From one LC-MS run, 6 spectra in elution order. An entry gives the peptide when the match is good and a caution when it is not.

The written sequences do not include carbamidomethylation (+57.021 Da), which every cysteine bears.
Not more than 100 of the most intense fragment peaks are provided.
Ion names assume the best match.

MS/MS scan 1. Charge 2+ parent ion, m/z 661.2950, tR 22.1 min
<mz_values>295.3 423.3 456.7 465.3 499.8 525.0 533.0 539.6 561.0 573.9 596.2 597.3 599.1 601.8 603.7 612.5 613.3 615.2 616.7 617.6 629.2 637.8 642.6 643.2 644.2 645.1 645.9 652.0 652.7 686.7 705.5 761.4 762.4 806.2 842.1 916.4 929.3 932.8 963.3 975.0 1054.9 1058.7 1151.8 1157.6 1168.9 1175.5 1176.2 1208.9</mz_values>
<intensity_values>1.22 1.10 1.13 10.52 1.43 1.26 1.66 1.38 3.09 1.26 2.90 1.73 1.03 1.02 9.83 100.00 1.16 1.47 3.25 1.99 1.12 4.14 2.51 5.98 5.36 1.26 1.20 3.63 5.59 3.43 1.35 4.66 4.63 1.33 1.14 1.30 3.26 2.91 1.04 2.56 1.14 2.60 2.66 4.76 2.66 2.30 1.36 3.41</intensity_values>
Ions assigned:
m/z 465.3: y9^2
m/z 612.5: p-H3PO4^2
m/z 761.4: y7
m/z 1157.6: b11-H2O
m/z 1175.5: b11
Peptide call: (-17.03)-QNS(+79.97)PAGSKENVK
Match confidence: 0.90
Share of listed intensity explained: 54%; Protein's organism: Mus musculus

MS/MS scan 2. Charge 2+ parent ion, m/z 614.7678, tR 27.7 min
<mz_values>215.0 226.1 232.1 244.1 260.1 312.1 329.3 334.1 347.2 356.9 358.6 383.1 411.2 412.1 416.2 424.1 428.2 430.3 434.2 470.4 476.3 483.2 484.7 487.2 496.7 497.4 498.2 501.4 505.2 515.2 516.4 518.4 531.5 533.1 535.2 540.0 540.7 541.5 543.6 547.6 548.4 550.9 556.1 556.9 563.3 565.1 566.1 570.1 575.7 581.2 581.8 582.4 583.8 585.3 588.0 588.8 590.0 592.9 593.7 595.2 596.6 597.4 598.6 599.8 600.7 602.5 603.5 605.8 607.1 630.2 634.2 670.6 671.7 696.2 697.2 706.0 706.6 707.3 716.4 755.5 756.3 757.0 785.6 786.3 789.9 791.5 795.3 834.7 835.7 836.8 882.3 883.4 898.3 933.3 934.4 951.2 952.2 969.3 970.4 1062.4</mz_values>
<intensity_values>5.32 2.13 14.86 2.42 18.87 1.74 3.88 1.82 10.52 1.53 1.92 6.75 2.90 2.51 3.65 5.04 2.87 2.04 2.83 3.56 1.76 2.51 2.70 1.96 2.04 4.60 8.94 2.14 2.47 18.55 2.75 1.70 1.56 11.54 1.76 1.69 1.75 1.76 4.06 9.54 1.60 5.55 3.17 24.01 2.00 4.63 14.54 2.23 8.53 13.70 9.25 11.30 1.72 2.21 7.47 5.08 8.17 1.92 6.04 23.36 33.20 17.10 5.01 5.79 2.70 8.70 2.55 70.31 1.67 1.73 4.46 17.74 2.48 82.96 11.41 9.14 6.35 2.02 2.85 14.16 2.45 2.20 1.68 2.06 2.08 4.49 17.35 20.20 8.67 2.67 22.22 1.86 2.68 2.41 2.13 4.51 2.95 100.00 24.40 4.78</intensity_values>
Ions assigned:
m/z 226.1: y2-H2O
m/z 232.1: a2
m/z 244.1: y2
m/z 260.1: b2
m/z 347.2: b3
m/z 411.2: y3
m/z 434.2: b4
m/z 498.2: y4
m/z 505.2: a5
m/z 515.2: b5-H2O
m/z 533.1: b5
m/z 566.1: p-H3PO4^2
m/z 595.2: y5
m/z 605.8: p-H2O^2
m/z 634.2: b6
m/z 696.2: y6
m/z 697.2: y6 M+1
m/z 795.3: y7
m/z 882.3: y8
m/z 883.4: y8 M+1
m/z 969.3: y9
Peptide call: CVSSVTPSS(+79.97)PK
Match confidence: 0.85
Other contenders: CVSSVTPS(+79.97)SPK (0.15)
Too few site-determining ions to place the modification firmly.
Share of listed intensity explained: 51%; Protein's organism: Mus musculus

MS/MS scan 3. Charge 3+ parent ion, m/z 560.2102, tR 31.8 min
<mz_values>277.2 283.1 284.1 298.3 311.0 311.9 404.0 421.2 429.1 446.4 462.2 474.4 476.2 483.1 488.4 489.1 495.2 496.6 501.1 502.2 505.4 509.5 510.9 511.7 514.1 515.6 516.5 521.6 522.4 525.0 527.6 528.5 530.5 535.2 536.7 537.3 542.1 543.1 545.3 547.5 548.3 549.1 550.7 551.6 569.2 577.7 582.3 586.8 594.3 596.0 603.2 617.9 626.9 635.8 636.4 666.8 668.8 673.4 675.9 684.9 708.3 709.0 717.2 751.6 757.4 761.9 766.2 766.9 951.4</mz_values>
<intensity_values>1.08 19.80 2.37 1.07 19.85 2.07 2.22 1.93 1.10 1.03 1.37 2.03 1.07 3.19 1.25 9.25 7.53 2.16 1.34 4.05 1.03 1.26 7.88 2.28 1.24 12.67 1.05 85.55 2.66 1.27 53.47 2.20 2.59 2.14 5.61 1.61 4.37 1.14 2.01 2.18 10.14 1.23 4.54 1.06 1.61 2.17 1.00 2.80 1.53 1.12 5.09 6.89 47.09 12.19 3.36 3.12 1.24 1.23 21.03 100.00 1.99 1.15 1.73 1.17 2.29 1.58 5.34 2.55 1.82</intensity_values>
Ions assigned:
m/z 283.1: a2
m/z 311.0: b2
m/z 474.4: b3
m/z 510.9: y10-H3PO4^2
m/z 527.6: p-H3PO4^3
m/z 635.8: y12-H3PO4^2
m/z 675.9: y12-H2O^2
m/z 684.9: y12^2
m/z 766.2: y13^2
Peptide call: FYYSS(+79.97)GSSS(+79.97)PTHAK
Match confidence: 0.55
Other contenders: FYYS(+79.97)SGSSS(+79.97)PTHAK (0.25); FYYSS(+79.97)GSS(+79.97)SPTHAK (0.05)
Too few site-determining ions to place the modification firmly.

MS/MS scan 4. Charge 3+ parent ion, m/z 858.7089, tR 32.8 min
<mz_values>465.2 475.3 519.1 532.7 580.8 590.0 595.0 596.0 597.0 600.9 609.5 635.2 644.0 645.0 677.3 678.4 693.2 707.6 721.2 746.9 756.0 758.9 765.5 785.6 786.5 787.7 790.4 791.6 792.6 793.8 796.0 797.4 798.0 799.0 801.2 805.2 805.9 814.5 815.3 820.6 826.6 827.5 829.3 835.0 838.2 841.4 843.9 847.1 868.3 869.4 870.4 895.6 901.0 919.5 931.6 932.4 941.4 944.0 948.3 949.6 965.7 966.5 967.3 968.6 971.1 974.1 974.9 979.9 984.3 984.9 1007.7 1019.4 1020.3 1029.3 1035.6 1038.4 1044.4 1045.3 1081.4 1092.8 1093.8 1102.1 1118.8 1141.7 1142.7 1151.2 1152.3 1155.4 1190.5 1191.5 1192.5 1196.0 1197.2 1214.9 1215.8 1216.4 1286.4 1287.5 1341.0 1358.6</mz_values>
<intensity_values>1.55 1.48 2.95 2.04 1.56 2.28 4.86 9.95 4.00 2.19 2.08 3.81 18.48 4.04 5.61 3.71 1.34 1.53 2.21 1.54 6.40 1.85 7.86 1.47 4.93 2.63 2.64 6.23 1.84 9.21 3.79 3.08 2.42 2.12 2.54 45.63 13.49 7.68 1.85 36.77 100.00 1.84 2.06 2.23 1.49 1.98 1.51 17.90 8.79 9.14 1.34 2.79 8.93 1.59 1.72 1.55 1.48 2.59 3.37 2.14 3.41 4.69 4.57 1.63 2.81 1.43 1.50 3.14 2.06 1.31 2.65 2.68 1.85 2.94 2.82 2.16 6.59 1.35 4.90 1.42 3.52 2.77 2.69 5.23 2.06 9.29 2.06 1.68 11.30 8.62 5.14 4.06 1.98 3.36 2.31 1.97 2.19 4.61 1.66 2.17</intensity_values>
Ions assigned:
m/z 519.1: y4
m/z 596.0: y11^2
m/z 644.0: b12-H3PO4^2
m/z 677.3: y6
m/z 790.4: y7
m/z 805.2: y15^2
m/z 868.3: b8-H3PO4
m/z 944.0: b18-H3PO4^2
m/z 966.5: b8
m/z 1190.5: y11
m/z 1191.5: y11 M+1
Peptide call: IATQSQRT(+79.97)PPGS(+79.97)PSSELSAEDQK
Match confidence: 0.45
Other contenders: IATQS(+79.97)QRTPPGS(+79.97)PSSELSAEDQK (0.30); IAT(+79.97)QSQRTPPGS(+79.97)PSSELSAEDQK (0.20)
Too few site-determining ions to place the modification firmly.
Protein's organism: Mus musculus

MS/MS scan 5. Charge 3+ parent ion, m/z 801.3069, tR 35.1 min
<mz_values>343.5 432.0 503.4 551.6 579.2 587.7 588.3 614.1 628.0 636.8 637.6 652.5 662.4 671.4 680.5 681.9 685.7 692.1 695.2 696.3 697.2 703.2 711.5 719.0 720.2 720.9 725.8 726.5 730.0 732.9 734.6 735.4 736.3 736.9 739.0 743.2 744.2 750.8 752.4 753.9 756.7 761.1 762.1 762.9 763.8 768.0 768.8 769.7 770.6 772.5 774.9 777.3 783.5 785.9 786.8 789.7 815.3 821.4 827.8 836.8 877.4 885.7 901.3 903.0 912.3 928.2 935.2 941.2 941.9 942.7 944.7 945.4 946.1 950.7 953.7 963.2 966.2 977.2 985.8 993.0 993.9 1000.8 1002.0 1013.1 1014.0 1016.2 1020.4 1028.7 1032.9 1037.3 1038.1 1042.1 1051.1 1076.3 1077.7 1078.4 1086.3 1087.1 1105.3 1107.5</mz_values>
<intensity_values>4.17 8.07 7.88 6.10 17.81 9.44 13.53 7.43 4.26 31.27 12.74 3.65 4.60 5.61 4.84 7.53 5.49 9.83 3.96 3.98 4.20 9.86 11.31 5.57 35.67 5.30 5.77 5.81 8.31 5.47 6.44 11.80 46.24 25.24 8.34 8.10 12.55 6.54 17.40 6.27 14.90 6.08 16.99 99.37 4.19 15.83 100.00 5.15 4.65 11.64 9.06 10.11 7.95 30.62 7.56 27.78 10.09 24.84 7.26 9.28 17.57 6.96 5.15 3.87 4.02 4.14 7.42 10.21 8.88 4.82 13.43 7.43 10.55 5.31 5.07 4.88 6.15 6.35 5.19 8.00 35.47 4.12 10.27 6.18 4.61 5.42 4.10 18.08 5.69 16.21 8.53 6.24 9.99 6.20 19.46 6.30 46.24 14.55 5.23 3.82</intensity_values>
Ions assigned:
m/z 432.0: y3
m/z 579.2: y4
m/z 636.8: y10^2
m/z 720.2: y11^2
m/z 736.9: y12-H3PO4^2
m/z 743.2: b7-H2O
m/z 744.2: b7-NH3
m/z 768.8: p-H3PO4^3
m/z 772.5: y13-H3PO4^2
m/z 774.9: b14-H2O^2
m/z 785.9: y12^2
m/z 815.3: b8-NH3
m/z 821.4: y13^2
m/z 993.9: y16^2
m/z 1002.0: y17-H3PO4^2
m/z 1051.1: y17^2
m/z 1086.3: y18^2
Peptide call: TEANSEEAMS(+79.97)PATS(+79.97)EKFPCR
Match confidence: 0.65
Other contenders: TEANSEEAMS(+79.97)PAT(+79.97)SEKFPCR (0.30)
Too few site-determining ions to place the modification firmly.

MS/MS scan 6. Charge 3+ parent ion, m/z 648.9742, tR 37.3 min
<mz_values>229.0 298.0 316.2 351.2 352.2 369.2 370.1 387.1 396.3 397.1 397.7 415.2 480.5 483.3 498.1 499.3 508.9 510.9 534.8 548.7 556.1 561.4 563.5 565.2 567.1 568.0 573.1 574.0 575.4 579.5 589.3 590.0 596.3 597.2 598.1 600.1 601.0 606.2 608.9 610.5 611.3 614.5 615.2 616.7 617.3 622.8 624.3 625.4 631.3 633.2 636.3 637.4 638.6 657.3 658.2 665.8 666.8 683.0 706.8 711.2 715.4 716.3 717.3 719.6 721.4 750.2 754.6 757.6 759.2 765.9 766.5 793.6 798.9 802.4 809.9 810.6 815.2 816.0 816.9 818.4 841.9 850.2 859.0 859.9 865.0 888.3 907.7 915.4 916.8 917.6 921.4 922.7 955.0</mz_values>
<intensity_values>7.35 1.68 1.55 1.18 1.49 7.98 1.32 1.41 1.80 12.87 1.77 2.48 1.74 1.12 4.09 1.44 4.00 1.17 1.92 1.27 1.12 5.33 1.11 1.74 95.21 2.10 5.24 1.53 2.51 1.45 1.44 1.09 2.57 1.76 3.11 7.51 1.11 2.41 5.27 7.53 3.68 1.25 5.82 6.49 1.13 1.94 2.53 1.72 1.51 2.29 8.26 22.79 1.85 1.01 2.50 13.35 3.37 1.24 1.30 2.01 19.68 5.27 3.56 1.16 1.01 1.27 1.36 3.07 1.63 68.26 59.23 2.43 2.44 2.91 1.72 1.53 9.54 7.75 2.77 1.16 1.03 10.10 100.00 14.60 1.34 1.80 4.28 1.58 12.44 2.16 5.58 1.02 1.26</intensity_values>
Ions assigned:
m/z 229.0: b2
m/z 397.1: b4-H2O
m/z 415.2: b4
m/z 498.1: b5-H2O
m/z 606.2: b12-H3PO4^2
m/z 608.9: y10^2
m/z 615.2: b6
m/z 636.3: y5
m/z 665.8: y11^2
m/z 711.2: b7-H2O
m/z 715.4: y12^2
m/z 765.9: y13^2
m/z 802.4: b15-H3PO4^2
m/z 815.2: y14^2
m/z 859.0: y15^2
m/z 916.8: y16^2
Peptide call: LDSVTVNSLKAT(+79.97)PQS(+79.97)PK
Match confidence: 0.95
Other contenders: LDSVTVNS(+79.97)LKATPQS(+79.97)PK (0.05)
Too few site-determining ions to place the modification firmly.
Share of listed intensity explained: 42%; Protein's organism: Mus musculus

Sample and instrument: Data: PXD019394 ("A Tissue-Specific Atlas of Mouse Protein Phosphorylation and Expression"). Biological source: Mus musculus. Sample conditions: run type: fraction series; material: testis; extract: phosphopeptides, SCX-IMAC enrichment; fraction: 5. Cleaved with trypsin. Data were collected with CID fragmentation on LTQ Orbitrap. MS2 resolution: low (0.5 m/z tolerance).